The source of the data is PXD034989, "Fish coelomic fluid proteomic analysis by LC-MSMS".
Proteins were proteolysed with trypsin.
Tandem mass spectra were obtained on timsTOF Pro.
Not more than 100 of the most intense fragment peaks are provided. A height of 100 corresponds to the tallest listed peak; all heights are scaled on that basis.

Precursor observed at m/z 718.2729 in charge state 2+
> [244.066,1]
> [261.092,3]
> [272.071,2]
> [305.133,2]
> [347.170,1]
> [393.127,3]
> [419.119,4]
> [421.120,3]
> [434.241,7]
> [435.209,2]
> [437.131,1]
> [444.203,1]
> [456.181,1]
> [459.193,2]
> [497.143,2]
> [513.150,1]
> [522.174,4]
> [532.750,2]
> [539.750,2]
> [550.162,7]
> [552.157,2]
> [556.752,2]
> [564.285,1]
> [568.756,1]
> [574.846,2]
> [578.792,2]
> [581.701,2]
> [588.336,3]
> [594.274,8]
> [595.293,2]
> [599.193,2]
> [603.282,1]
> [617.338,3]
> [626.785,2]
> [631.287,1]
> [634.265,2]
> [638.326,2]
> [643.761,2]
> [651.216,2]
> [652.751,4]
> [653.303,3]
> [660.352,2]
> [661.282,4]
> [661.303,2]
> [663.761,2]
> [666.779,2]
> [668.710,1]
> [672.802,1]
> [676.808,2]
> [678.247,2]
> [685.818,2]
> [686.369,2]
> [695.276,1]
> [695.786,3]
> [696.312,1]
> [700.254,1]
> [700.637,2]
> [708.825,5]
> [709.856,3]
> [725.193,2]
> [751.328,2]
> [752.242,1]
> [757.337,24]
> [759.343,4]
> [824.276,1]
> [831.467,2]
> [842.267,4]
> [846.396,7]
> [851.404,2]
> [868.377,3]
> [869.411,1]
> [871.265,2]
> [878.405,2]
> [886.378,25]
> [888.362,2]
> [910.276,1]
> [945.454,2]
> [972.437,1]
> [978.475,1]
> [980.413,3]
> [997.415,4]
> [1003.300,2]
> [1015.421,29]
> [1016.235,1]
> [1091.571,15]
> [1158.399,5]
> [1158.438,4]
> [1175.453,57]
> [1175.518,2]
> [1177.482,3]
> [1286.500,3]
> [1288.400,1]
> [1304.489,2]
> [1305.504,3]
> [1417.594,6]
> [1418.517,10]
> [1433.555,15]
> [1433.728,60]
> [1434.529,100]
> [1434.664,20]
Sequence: MEC[+57.0215]EEYC[+57.0215]GVMK, firm
Modified residues: carbamidomethylation on C3 and carbamidomethylation on C7 | Error: +1.7 ppm | Matched intensity: 34% | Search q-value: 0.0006 | Precursor neutral mass: 1434.531 Da
Marked peaks:
  261.092 b2
  393.127 a3
  421.120 b3
  434.241 y4
  550.162 b4
  594.274 y5
  652.751 y10++
  757.337 y6
  842.267 b6
  868.377 y7-H2O
  886.378 y7
  997.415 y8-H2O
  1015.421 y8
  1158.399 b9
  1158.438 y9-NH3
  1175.453 y9
  1304.489 y10